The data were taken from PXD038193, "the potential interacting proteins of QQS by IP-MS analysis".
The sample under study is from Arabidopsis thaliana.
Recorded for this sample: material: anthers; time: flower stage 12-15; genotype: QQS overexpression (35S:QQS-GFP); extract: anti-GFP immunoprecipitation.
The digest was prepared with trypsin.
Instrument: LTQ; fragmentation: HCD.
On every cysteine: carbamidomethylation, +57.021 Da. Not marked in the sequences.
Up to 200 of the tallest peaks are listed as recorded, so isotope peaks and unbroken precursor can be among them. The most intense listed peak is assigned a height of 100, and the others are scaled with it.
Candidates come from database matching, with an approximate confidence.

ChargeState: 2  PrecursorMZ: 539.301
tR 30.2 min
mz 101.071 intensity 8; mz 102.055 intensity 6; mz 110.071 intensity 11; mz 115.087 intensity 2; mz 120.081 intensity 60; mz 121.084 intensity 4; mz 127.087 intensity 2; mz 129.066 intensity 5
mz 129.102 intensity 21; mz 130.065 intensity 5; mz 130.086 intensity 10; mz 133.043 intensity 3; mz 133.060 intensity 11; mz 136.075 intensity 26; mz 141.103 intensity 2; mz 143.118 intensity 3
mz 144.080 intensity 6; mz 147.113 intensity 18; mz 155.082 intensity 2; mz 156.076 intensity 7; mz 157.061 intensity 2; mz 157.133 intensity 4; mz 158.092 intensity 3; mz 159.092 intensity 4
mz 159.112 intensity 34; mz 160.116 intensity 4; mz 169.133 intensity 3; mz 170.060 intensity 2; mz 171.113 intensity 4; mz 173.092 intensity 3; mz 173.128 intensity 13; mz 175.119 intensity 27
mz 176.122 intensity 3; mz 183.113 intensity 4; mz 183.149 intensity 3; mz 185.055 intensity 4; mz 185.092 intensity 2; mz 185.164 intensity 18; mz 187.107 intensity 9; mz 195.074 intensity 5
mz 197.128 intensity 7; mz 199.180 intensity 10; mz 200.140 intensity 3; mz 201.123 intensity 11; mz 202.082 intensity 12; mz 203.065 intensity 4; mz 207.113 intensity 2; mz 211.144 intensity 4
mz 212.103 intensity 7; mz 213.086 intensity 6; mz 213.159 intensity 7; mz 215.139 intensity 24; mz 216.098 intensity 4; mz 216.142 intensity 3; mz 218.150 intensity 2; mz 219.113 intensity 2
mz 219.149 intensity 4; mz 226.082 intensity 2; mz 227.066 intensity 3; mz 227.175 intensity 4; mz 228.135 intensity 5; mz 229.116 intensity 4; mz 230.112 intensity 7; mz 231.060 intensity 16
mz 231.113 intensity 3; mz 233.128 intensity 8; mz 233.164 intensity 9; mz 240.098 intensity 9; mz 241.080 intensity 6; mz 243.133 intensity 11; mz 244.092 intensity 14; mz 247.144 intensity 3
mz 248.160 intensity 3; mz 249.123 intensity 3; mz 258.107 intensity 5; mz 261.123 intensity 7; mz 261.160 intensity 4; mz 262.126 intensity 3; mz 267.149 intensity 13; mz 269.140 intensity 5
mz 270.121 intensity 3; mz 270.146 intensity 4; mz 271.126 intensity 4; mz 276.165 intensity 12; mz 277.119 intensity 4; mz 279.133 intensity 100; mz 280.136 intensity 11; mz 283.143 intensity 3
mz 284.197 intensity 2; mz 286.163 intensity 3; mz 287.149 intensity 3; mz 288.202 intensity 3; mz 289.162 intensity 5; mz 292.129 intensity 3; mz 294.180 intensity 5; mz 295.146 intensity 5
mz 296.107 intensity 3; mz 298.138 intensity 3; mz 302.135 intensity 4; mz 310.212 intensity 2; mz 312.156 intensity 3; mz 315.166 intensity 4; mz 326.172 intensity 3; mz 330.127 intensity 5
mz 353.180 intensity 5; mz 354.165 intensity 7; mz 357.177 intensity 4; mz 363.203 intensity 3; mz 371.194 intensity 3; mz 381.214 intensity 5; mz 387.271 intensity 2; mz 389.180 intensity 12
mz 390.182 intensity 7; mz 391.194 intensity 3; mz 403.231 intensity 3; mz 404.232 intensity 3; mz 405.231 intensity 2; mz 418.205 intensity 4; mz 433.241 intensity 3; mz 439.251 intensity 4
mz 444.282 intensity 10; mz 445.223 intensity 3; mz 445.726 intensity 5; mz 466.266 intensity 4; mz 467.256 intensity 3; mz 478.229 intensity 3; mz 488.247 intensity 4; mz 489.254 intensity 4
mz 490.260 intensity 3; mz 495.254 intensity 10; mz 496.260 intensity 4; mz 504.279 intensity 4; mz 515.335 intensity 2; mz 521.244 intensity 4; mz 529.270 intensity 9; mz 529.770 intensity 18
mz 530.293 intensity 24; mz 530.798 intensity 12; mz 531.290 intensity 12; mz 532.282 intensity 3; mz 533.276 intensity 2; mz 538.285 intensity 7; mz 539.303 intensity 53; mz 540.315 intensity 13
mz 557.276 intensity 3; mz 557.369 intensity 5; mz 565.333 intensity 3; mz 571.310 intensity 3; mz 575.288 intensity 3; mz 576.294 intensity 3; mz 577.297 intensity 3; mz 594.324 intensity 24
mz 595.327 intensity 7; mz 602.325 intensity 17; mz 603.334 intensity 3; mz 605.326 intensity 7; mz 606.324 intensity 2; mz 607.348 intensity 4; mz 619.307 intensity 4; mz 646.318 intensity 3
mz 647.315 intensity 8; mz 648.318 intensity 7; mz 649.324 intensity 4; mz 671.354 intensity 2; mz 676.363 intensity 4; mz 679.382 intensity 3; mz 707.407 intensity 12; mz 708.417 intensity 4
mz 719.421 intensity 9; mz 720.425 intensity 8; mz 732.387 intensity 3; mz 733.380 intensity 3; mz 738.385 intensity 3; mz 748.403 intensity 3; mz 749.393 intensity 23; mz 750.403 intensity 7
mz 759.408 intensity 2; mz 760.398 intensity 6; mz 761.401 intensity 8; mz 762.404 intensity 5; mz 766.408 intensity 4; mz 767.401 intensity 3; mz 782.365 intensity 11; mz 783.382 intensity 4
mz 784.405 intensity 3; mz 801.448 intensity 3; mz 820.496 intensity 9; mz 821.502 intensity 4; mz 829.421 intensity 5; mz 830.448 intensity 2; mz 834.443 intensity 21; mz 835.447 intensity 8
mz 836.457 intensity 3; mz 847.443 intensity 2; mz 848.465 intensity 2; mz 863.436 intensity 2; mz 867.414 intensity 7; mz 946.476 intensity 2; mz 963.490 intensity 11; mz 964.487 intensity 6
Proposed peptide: QELIVNSFK - very high
Mods: none; Molecular formula: C49H80N12O15; Calculated mass: 1076.5866 Da; Share of listed intensity explained: 25%; Bond coverage: 7 of 8; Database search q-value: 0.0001; Protein's organism: Arabidopsis thaliana; Stretches of unproven order: Q1-E2
Identified fragments: y1 +K at 147.11, y2 +F at 294.18, y3 +S at 381.21, y4 +N at 495.25, y5 +V at 594.32, y6 +I at 707.41, y7 +L at 820.50, b2 +QE at 258.11, b3 +L at 371.19, y1-H2O at 129.10, y1-NH3 at 130.09, y3-H2O at 363.20, y4-NH3 at 478.23, b2-H2O at 240.10, b2-NH3 at 241.08, b3-H2O at 353.18, b3-NH3 at 354.17, b4-H2O at 466.27, b5-H2O at 565.33, b6-H2O at 679.38, b7-H2O at 766.41, b7-NH3 at 767.40, a1 at 101.07, a2 at 230.11, precursor-H2O++ at 530.29, precursor++ at 539.30, imm(E) at 102.06, imm(F) at 120.08, imm(F) isotope at 121.08, y4 isotope at 496.26, precursor-H2O++ isotope at 530.80, y5 isotope at 595.33, y7 isotope at 821.50